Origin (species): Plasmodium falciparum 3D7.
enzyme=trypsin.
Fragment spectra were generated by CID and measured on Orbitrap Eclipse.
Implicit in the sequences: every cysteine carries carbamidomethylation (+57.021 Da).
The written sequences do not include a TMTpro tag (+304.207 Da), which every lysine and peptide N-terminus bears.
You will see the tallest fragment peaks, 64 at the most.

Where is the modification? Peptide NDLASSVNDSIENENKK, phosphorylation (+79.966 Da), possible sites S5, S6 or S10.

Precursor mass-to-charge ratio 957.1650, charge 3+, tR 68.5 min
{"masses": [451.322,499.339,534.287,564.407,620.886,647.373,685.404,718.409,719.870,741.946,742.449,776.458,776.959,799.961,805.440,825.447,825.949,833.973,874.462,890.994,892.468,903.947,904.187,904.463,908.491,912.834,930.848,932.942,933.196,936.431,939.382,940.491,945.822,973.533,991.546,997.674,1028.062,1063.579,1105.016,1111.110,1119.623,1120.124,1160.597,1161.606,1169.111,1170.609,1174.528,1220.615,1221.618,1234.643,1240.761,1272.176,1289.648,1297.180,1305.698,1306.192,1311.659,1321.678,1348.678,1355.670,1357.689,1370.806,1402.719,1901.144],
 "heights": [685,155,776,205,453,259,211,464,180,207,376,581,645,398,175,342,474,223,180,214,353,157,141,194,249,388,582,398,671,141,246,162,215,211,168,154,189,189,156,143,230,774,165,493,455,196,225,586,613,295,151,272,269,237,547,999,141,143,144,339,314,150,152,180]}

Supporting ion data: y8++ at 825.447, b6+ at 892.468 and b9+ at 1220.615. Fit: S10, not S6. The fragment evidence, y8++ at 825.447, b6+ at 892.468 and b9+ at 1220.615, agrees with S10 but not with S5. The site is S10, that is, NDLASSVNDS(+79.97)IENENKK.

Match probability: 99%
Labelled peaks:
451.32  y1+
499.34  y3++
534.29  b2+
620.89  y5++
647.37  b3+
685.40  y6++
718.41  b4+
741.95  y7++
776.46  y8-H3PO4++
776.96  y8-H3PO4++ M+1
805.44  b5+
825.45  y8++
825.95  y8++ M+1
833.97  y9-H3PO4++
874.46  b6-H2O+
890.99  y10-H3PO4++
892.47  b6+
973.53  b7-H2O+
991.55  b7+
997.67  y3+
1119.62  y15-H3PO4++
1220.62  b9+
1221.62  b9+ M+1
1240.76  y5+
1289.65  b10-H3PO4+
1402.72  b11-H3PO4+